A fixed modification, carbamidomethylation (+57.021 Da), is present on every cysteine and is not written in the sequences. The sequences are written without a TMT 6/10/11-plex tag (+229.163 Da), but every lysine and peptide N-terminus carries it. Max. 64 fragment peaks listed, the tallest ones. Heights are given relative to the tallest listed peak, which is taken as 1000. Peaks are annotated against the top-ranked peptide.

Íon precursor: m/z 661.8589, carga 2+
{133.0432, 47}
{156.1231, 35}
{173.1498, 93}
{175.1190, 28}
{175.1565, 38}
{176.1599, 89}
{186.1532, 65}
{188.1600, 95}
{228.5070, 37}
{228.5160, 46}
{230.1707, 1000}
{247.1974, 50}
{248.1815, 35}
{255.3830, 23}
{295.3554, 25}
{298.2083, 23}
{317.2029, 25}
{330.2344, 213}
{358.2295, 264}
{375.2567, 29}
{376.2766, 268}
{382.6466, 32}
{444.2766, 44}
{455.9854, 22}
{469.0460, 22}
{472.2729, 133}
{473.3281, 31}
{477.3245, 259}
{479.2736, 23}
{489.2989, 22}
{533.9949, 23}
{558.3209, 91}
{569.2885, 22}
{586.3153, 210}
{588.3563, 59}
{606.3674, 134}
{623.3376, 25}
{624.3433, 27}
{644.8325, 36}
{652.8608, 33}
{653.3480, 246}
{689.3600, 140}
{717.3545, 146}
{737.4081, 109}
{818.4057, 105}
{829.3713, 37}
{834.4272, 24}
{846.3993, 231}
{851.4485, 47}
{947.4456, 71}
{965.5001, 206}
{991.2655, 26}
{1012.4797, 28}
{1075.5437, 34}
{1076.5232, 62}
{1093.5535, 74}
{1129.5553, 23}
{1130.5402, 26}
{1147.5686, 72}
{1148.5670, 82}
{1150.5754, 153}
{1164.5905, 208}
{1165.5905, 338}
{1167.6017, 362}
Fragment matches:
cleaved tag 230.1707
a1 330.2344
b1 358.2295
y1 376.2766
a2 444.2766
b2 472.2729
y2 477.3245
a3 558.3209
b3-NH3 569.2885
b3 586.3153
y3-H2O 588.3563
y3 606.3674
parent-H2O^2+ 652.8608
parent-NH3^2+ 653.3480
a4 689.3600
b4 717.3545
y4 737.4081
a5 818.4057
b5-NH3 829.3713
y5-NH3 834.4272
b5 846.3993
y5 851.4485
b6 947.4456
y6 965.5001
Peptide call: QNNMETK
Reliability: 99%
Next best: none found
PTMs: only the fixed ones
Theoretical neutral mass: 1321.7066 Da
Share of listed intensity explained: 62%
Backbone bonds with an ion: 6 of 6
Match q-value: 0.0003
Protein match: Protein SCP160 (SCP160, P06105)
Residues: 556-562
Measured neutral mass: 1321.703 Da
Order not shown by the fragments: none

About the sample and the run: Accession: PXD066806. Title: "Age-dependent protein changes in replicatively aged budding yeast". The material is from Saccharomyces cerevisiae. Recorded for this sample: strain: BY4743 (diploid); material: isolated nuclei. Proteolysis was carried out with trypsin. The instrument was Q Exactive.